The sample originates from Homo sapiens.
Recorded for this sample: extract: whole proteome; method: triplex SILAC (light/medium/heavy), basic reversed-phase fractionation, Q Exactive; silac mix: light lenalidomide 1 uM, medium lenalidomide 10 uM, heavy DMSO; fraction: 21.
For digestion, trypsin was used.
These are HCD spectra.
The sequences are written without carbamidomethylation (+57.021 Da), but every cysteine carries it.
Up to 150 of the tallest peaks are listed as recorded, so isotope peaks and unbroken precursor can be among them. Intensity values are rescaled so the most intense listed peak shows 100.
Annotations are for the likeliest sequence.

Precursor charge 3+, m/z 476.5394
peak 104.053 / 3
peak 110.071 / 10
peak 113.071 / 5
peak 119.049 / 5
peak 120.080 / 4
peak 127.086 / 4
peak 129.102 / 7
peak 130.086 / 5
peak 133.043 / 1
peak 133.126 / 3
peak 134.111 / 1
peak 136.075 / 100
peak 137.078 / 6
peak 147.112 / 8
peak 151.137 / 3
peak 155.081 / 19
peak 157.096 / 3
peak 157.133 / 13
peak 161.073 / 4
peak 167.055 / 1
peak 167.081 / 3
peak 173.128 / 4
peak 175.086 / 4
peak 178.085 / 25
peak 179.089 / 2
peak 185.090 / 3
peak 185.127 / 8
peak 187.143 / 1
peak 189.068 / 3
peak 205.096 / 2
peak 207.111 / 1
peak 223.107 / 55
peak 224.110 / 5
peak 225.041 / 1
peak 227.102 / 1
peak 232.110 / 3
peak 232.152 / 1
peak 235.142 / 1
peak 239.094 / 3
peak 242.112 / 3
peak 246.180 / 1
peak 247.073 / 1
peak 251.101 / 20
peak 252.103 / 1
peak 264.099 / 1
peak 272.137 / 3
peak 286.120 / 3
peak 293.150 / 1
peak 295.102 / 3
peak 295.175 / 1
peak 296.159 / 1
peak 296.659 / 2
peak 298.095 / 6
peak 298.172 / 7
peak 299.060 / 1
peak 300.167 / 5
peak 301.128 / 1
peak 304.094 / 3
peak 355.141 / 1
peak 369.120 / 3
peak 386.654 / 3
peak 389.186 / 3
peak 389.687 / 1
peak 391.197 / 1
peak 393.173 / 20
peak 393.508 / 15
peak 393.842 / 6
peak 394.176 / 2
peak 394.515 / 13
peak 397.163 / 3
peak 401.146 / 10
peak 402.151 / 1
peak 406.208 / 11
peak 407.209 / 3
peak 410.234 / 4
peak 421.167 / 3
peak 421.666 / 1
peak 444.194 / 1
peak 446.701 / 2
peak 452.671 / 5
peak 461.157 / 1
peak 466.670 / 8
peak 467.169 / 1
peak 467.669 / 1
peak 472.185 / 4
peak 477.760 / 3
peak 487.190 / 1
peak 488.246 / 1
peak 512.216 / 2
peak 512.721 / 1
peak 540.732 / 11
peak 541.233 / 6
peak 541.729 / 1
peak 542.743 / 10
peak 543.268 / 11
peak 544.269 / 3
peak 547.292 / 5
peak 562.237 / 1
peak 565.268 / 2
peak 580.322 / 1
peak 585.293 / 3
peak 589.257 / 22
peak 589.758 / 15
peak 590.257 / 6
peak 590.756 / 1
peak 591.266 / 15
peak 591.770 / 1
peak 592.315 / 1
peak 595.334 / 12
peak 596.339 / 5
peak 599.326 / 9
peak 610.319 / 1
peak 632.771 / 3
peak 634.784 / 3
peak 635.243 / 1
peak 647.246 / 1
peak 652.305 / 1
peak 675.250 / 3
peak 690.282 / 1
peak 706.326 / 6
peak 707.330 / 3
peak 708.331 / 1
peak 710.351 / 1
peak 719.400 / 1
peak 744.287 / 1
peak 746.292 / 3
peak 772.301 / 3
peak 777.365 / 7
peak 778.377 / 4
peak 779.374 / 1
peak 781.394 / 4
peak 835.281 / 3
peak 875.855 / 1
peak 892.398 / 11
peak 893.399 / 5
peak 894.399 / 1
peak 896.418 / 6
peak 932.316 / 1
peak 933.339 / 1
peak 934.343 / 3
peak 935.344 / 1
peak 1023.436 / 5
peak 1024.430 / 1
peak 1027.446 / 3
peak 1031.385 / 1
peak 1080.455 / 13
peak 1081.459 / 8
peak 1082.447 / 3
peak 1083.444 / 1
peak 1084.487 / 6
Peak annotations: 104.053 = imm. M | 110.071 = imm. H | 127.086 = internal PG-CO | 129.102 = y1-H2O | 130.086 = y1-NH3 | 133.043 = imm. C(cam) | 136.075 = imm. Y | 137.078 = imm. Y isotope | 147.112 = y1 | 155.081 = internal PG | 157.096 = internal SP-CO | 161.073 = internal GM-CO | 167.081 = internal SP-H2O | 185.090 = internal SP | 189.068 = internal GM | 223.107 = a2 | 224.110 = a2 isotope | 242.112 = internal SPG | 246.180 = y2 | 247.073 = internal MD | 251.101 = b2 | 252.103 = b2 isotope | 272.137 = y4 2+ | 286.120 = internal PGM | 298.095 = internal HC | 301.128 = internal YH | 304.094 = internal GMD | 389.186 = y6 2+ | 389.687 = y6 2+ isotope | 393.173 = y10 3+ | 393.508 = y10 3+ isotope | 393.842 = y10 3+ 2nd isotope | 394.176 = y10 3+ 3rd isotope | 397.163 = internal HCV | 401.146 = internal PGMD | 402.151 = internal PGMD isotope | 406.208 = y3 | 407.209 = y3 isotope | 446.701 = y7 2+ | 461.157 = internal YHC | 472.185 = internal PGMDA | 487.190 = internal DAYH | 512.216 = y8 2+ | 512.721 = y8 2+ isotope | 540.732 = y9 2+ | 541.233 = y9 2+ isotope | 543.268 = y4 | 544.269 = y4 isotope | 589.257 = y10 2+ | 589.758 = y10 2+ isotope | 590.257 = y10 2+ 2nd isotope | 590.756 = y10 2+ 3rd isotope | 632.771 = y11 2+ | 635.243 = internal PGMDAY | 706.326 = y5 | 707.330 = y5 isotope | 708.331 = y5 2nd isotope | 777.365 = y6 | 892.398 = y7 | 893.399 = y7 isotope | 894.399 = y7 2nd isotope | 1023.436 = y8 | 1080.455 = y9 | 1081.459 = y9 isotope
Proposed sequence: YSPGMDAYHCVK
Estimated confidence: 99%
Precursor error: -3.2 ppm
Matched intensity: 64%
Bond coverage: 11 of 11
Source protein: Zinc finger protein Gfi-1b (GFI1B, Q5VTD9)
Residues: 156-167
Observed mass: 1426.596 Da